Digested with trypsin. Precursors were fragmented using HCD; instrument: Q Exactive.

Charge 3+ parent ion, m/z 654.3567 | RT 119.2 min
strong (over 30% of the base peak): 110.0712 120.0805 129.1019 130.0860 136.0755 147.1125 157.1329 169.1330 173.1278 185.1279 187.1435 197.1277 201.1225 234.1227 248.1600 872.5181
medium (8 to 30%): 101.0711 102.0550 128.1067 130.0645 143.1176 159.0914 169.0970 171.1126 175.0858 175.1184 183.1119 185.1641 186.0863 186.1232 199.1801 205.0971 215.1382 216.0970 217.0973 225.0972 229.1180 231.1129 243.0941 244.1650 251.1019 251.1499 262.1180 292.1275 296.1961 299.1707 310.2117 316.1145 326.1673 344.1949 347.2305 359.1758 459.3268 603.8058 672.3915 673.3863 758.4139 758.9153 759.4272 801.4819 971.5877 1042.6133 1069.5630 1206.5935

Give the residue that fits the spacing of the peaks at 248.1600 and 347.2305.
The gap amounts to 99.0705; the matching residue is valine (V) at residue mass 99.0684.

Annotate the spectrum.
{"102.0550": "immonium E", "110.0712": "immonium H", "120.0805": "immonium F", "129.1019": "y1-H2O", "130.0860": "y1-NH3", "136.0755": "immonium Y", "147.1125": "y1", "157.1329": "a2", "185.1279": "b2", "248.1600": "y2", "299.1707": "b3", "310.2117": "PVI internal", "344.1949": "FPV internal", "347.2305": "y3", "603.8058": "y10(2+)", "672.3915": "y6", "758.4139": "y13(2+)", "758.9153": "y13(2+) M+1", "1069.5630": "y9"}

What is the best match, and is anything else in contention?
1) LANFPVIHSFYPVEVTK | 99%

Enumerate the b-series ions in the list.
b2 and b3.

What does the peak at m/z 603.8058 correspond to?
The ion y10(2+) accounts for m/z 603.8058: the last 10 residues (HSFYPVEVTK), charge 2+.

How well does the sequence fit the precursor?
theoretical_mz=654.3559; error=+1.2 ppm.